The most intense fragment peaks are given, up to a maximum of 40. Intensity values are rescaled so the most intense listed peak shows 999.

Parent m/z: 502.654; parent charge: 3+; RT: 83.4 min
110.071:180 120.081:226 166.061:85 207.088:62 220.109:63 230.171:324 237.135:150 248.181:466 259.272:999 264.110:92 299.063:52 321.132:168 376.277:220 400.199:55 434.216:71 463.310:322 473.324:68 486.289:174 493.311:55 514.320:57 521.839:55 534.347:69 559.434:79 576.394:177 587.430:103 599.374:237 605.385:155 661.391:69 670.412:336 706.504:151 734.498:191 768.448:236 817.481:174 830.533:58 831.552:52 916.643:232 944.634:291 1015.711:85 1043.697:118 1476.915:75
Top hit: [TMT6plex]-GAQLAFLLSK[TMT6plex]
ID confidence: confident, 99%
Modifications: a TMT 6/10/11-plex tag on the N-terminus and a TMT 6/10/11-plex tag on K10 | Chemical formula: C65[13C]8H122N14[15N]2O17 | Monoisotopic mass: 1504.9383 Da | Protein match: Sporulation killing factor maturation protein SkfB (skfB, O31423) | Precursor neutral mass: 1504.940 Da
Fragment annotation:
  670.41 b5
  230.17 intact tag
  463.31 y2
  599.37 b4
  120.08 immonium F
  376.28 y1
  576.39 y3
  817.48 b6
  486.29 b3

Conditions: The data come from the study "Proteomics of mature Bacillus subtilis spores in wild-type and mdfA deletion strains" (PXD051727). The sample was sourced from Bacillus subtilis PY79. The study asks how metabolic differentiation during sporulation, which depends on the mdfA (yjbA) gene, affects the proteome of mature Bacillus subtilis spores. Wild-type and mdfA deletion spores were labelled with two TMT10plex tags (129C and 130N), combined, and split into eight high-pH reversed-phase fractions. Sample conditions: strain: PY79; material: mature spores; extract: high pH reversed-phase peptide fraction; fraction: 8. Cleavage enzyme: trypsin. The instrument in this experiment was Orbitrap Fusion.